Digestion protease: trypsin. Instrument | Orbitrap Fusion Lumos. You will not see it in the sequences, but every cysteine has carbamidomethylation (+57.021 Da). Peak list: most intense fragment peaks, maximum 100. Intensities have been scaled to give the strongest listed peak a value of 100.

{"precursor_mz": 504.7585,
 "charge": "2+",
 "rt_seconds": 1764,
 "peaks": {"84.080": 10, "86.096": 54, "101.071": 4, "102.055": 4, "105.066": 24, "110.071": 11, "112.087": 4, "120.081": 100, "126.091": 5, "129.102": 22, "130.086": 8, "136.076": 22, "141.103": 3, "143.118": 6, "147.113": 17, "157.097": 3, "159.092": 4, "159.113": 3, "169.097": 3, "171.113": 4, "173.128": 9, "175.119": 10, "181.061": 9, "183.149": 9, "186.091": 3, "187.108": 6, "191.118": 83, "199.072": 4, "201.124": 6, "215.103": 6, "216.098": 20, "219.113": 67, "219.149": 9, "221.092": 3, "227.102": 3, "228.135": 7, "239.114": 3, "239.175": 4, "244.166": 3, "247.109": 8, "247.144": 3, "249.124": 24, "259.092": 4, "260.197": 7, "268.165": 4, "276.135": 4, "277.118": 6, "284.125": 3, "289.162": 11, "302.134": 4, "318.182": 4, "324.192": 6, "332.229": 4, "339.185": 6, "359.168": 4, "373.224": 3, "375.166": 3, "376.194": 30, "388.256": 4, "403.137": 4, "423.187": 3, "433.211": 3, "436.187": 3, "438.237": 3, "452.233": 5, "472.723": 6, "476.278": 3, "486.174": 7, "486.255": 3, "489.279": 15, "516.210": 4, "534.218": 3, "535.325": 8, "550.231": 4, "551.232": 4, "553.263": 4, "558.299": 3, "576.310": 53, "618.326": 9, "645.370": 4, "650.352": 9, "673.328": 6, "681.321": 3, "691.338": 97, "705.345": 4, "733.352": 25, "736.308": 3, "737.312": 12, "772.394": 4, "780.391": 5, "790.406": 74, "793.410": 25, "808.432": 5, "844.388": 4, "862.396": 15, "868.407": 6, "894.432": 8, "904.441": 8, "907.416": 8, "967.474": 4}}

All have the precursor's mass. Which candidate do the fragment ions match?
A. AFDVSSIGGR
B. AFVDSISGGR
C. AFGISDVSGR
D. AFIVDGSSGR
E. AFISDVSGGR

B, peptide AFVDSISGGR.

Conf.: high
Peak identities: 86.10: Imm-L/I, 112.09: Imm-R-17, 120.08: Imm-F, 175.12: y1, 187.11: int. VD-28, 191.12: a2, 215.10: int. VD, 219.11: b2, 219.15: int. FV-28, 247.14: int. FV, 284.13: int. VDS-18, 289.16: y3, 302.13: int. VDS, 318.18: b3, 359.17: y4-17, 376.19: y4, 433.21: b4, 489.28: y5, 558.30: y6-18, 576.31: y6, 673.33: y7-18, 691.34: y7, 772.39: y8-18, 790.41: y8
Likely co-fragmented peptide: LSVVM(ox)VYEEDGKK, charge 3, m/z 504.93; its peaks: 147.11: y1, 201.12: b2, 332.23: y3, 705.35: y6, 808.43: b7, 868.41: y7, 967.47: y8